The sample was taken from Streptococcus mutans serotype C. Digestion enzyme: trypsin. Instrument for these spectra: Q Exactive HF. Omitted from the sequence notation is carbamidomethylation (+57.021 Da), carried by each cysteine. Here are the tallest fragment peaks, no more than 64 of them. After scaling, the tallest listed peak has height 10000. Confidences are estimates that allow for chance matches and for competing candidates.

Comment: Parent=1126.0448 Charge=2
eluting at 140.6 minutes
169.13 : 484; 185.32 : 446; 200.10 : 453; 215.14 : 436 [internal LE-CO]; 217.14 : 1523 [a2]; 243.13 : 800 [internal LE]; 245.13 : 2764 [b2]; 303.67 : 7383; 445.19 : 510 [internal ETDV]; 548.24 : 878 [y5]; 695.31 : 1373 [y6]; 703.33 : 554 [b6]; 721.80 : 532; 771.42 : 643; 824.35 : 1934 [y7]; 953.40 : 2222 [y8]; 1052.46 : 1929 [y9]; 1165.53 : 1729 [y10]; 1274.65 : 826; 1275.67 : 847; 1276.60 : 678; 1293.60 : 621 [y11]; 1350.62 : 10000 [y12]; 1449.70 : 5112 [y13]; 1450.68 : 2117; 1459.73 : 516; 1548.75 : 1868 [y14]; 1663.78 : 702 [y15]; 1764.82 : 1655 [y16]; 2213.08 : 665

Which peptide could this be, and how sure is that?
IMLETDVVGQLVEEFSNRGD
Confidence in the match: very high
Alternative assignments: nothing close

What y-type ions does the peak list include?
y5, y6, y7, y8, y9, y10, y11, y12, y13, y14, y15 and y16.

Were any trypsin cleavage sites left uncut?
Missed sites: 1, after R18.

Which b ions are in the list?
b2 and b6.

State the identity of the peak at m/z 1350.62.
Ion y12 is the peak at m/z 1350.62: the last 12 residues (GQLVEEFSNRGD), charge 1+.